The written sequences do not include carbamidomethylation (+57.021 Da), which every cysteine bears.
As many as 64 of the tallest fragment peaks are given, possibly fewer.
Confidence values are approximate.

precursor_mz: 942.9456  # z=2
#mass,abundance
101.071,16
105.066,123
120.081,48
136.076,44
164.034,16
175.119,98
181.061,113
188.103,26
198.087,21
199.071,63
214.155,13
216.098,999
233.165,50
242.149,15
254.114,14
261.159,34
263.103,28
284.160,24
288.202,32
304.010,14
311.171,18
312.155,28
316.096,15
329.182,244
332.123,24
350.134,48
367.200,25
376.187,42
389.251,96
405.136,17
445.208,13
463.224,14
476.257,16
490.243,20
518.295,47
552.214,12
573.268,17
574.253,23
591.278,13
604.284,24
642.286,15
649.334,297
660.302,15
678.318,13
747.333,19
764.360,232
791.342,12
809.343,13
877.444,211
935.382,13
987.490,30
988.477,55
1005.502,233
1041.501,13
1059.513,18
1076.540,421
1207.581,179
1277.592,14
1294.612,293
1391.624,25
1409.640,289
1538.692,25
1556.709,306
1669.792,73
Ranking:
#1 SQIFDSMAQIDMETLR: 99%
Mods: none
Chemical formula: C79H129N21O28S2
Monoisotopic mass: 1883.8757 Da
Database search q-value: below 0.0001
From protein: Large ribosomal subunit protein uL15 (rplO, A0AAI8MLQ6)
Position in protein: 80-95
Organism: Helicobacter cinaedi
Neutral mass: 1883.877 Da
Fragment assignments: y1 = 175.119, y2 = 288.202, y3 = 389.251, y4 = 518.295, y5 = 649.334, y6 = 764.360, y7 = 877.444, y8 = 1005.502, y9 = 1076.540, y10 = 1207.581, y11 = 1294.612, y12 = 1409.640, y13 = 1556.709, y14 = 1669.792, b2 = 216.098, b3 = 329.182, b5 = 591.278, b7 = 809.343, y6-NH3 = 747.333, y8-H2O = 987.490, y8-NH3 = 988.477, y9-NH3 = 1059.513, y11-NH3 = 1277.592, y12-H2O = 1391.624, y13-H2O = 1538.692, b2-H2O = 198.087, b2-NH3 = 199.071, b3-H2O = 311.171, b3-NH3 = 312.155, b5-H2O = 573.268, b5-NH3 = 574.253, b6-H2O = 660.302, b7-H2O = 791.342, a2 = 188.103, int QI-CO = 214.155, int IF-CO = 233.165, int QI = 242.149, int IF = 261.159, int FD = 263.103, int FDS-H2O = 332.123, int FDS = 350.134, int IFD = 376.187, imm(Q) = 101.071, imm(F) = 120.081

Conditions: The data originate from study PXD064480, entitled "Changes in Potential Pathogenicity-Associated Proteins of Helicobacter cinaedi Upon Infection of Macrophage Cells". The analysed material came from Helicobacter cinaedi CCUG 18818 = ATCC BAA-847. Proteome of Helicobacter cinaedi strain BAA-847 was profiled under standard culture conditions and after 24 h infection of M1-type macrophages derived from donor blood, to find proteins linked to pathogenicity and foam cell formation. Protein cleavage by trypsin. MS/MS acquired on Q Exactive HF.